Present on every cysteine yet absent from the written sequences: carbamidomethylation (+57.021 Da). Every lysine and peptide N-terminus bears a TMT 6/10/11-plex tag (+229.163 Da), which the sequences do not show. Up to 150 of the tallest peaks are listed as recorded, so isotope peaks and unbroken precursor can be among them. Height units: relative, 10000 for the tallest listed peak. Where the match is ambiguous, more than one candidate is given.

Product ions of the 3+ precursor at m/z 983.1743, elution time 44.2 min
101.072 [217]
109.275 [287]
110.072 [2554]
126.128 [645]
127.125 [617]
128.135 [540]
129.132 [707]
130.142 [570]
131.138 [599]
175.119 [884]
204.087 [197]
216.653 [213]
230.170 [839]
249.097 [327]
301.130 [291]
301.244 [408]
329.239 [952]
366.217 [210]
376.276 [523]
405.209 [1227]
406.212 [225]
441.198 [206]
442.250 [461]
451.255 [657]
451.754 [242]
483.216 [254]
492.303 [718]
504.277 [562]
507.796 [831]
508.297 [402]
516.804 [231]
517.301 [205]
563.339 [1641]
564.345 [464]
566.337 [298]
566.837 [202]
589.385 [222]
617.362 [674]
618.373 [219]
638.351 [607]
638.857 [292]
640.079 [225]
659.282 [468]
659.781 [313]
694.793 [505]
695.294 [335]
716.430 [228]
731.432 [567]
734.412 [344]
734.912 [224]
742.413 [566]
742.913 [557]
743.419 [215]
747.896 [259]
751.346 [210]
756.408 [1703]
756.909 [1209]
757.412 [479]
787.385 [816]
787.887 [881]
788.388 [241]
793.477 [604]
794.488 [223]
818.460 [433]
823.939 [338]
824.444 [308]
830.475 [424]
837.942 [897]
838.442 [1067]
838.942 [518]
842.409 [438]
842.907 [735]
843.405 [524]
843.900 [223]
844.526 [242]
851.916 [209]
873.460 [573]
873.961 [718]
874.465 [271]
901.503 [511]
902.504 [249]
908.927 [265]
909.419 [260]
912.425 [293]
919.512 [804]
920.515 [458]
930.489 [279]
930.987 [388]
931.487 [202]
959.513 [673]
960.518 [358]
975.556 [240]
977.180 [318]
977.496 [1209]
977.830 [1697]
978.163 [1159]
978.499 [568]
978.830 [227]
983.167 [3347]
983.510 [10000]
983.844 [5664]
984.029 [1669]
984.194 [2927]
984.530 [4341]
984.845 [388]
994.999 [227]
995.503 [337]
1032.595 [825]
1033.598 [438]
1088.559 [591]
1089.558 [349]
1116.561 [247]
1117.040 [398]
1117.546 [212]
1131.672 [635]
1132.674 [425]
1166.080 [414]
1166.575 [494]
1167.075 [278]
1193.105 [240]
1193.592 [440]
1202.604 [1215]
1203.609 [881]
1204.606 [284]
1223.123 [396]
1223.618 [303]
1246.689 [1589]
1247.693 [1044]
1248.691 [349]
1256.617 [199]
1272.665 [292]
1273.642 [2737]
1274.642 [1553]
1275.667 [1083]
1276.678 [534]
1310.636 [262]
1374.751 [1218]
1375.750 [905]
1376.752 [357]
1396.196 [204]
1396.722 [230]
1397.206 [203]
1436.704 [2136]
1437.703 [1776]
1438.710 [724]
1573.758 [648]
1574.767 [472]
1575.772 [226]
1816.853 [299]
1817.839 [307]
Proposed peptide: VYAPASTLVDQHYANEENVLVTER
P(correct): 99%
Modified residues: only the fixed ones
Theoretical neutral mass: 2946.4926 Da
Precursor mass error: +2.9 ppm
Backbone bonds with an ion: 21 of 23
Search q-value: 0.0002
Order not fixed by the main ion series: P4-A5, T22-E23
Annotation: 101.072: imm. Q, 110.072: imm. H, 126.128: reporter ion, 127.125: reporter ion, 128.135: reporter ion, 129.132: reporter ion, 130.142: reporter ion, 131.138: reporter ion, 175.119: y1, 230.170: tag ion, 301.130: internal-HY, 301.244: a1, 329.239: b1, 405.209: y3, 406.212: y3 isotope, 492.303: b2, 504.277: y4, 563.339: b3, 564.345: b3 isotope, 617.362: y5, 716.430: y6, 731.432: b5, 747.896: b12-NH3^2, 756.408: b12^2, 756.909: b12^2 isotope, 757.412: b12^2 2nd isotope, 787.385: y13^2, 787.887: y13^2 isotope, 788.388: y13^2 2nd isotope, 818.460: b6, 830.475: y7, 837.942: b13^2, 838.442: b13^2 isotope, 838.942: b13^2 2nd isotope, 842.409: y14-H2O^2, 842.907: y14-NH3^2, 843.405: y14-NH3^2 isotope, 843.900: y14-NH3^2 2nd isotope, 873.460: b14^2, 873.961: b14^2 isotope, 874.465: b14^2 2nd isotope, 901.503: b7-H2O, 902.504: b7-H2O isotope, 908.927: y15^2, 919.512: b7, 920.515: b7 isotope, 930.489: b15^2, 930.987: b15^2 isotope, 931.487: b15^2 2nd isotope, 959.513: y8, 960.518: y8 isotope, 977.180: precursor-H2O^3, 977.496: precursor-NH3^3, 977.830: precursor-NH3^3 isotope, 978.163: precursor-NH3^3 2nd isotope, 978.499: precursor-NH3^3 3rd isotope, 983.167: precursor^3, 994.999: b16^2, 995.503: b16^2 isotope, 1032.595: b8, 1033.598: b8 isotope, 1088.559: y9, 1089.558: y9 isotope, 1131.672: b9, 1132.674: b9 isotope, 1166.080: b19^2, 1166.575: b19^2 isotope, 1167.075: b19^2 2nd isotope, 1202.604: y10, 1203.609: y10 isotope, 1204.606: y10 2nd isotope, 1246.689: b10, 1247.693: b10 isotope, 1248.691: b10 2nd isotope, 1256.617: y11-NH3, 1273.642: y11, 1274.642: y11 isotope, 1374.751: b11, 1375.750: b11 isotope, 1376.752: b11 2nd isotope, 1436.704: y12, 1437.703: y12 isotope, 1438.710: y12 2nd isotope, 1573.758: y13, 1574.767: y13 isotope, 1575.772: y13 2nd isotope, 1816.853: y15

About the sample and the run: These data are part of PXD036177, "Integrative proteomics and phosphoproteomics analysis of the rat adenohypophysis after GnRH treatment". The specimen is from Rattus norvegicus. Sample details: material: adenohypophysis; multiplexed conditions: negative control and GnRH (gonadorelin) treated. For digestion, trypsin was used. Acquired on Q Exactive HF with HCD.